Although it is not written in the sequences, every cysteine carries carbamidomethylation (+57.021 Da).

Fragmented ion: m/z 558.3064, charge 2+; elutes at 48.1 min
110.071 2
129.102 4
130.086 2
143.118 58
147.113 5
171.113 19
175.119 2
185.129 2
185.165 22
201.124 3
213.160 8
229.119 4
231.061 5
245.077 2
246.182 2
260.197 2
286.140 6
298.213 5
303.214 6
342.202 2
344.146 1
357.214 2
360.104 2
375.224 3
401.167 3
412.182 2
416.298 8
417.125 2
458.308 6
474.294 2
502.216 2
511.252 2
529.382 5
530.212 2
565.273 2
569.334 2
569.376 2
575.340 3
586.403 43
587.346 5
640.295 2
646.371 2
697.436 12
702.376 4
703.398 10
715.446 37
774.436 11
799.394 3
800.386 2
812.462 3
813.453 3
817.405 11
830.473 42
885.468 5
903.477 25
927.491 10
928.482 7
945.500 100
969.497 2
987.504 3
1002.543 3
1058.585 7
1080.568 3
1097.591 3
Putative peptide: GLDDEGLIRK
Match confidence: firm
Chemical formula: C47H82N14O17
Precursor error: +0.0 ppm
Bond coverage: 9 of 9
Peak labels:
147.11 → y1
303.21 → y2
416.30 → y3
529.38 → y4
586.40 → y5
715.45 → y6
830.47 → y7
945.50 → y8
1058.59 → y9
171.11 → b2
286.14 → b3
401.17 → b4
530.21 → b5
969.50 → b9
129.10 → y1-H2O
130.09 → y1-NH3
569.38 → y5-NH3
697.44 → y6-H2O
812.46 → y7-H2O
813.45 → y7-NH3
927.49 → y8-H2O
928.48 → y8-NH3
143.12 → a2
502.22 → a5
201.12 → internal-LD-CO
229.12 → internal-LD
231.06 → internal-DD
245.08 → internal-DE
344.15 → internal-LDD
360.10 → internal-DDE
417.13 → internal-DDEG

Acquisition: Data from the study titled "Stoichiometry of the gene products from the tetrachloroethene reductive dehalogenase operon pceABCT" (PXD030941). Cell-free extracts and soluble and membrane fractions from cultures grown on H2 with tetrachloroethene were analysed by discovery shotgun proteomics. These runs guided peptide selection for a targeted, heavy-peptide quantification. Digestion of the proteins employed trypsin. Tandem mass spectra were obtained on Orbitrap Exploris 480.